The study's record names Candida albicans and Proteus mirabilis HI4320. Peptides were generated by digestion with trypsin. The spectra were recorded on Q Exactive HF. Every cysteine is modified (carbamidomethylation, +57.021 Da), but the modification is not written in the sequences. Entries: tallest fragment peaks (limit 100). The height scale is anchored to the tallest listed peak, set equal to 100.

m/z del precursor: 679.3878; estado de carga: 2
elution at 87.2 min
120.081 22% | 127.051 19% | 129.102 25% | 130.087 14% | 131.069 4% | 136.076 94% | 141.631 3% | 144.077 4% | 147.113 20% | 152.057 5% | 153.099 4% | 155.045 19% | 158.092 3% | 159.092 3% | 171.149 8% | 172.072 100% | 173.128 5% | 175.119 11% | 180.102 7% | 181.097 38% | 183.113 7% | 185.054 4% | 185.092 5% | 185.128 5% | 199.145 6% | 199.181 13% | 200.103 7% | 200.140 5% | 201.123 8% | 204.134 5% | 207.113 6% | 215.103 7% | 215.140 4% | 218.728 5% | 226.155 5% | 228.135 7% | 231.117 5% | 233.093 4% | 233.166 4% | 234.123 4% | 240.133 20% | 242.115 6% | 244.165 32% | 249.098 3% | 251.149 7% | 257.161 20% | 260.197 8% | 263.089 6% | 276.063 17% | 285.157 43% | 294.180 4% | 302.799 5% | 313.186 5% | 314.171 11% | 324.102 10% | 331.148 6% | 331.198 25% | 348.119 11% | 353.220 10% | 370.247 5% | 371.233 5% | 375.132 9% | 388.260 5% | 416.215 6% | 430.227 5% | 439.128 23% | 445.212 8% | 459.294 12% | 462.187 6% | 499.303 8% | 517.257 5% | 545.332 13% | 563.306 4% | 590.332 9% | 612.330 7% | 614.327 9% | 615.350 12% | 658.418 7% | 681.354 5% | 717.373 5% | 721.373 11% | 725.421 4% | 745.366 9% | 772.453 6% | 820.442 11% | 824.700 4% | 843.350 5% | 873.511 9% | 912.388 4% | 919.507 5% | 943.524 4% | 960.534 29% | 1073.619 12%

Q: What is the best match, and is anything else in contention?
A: GNLLSTNITLSPK
Chance of being right: 99%

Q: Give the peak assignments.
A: 172.072: b_2, 285.157: b_3, 244.165: y_2, 960.534: y_9, 331.198: y_3, 129.102: y_1-H2O, 147.113: y_1, 257.161: a_3, 155.045: b_2-NH3, 130.087: y_1-NH3, 545.332: y_5, 1073.619: y_10, 314.171: y_3-NH3, 873.511: y_8, 658.418: y_6, 772.453: y_7, 416.215: int LSTN, 226.155: y_2-H2O, 313.186: y_3-H2O, 430.227: int TNIT, 144.077: a_2, 943.524: y_9-NH3
Likely also present: YCDVVMMAQLK/2 at m/z 679.32, with 260.197: y_2, 324.102: b_2, 439.128: b_3, 459.294: y_4, 590.332: y_5, 721.373: y_6, 820.442: y_7, 919.507: y_8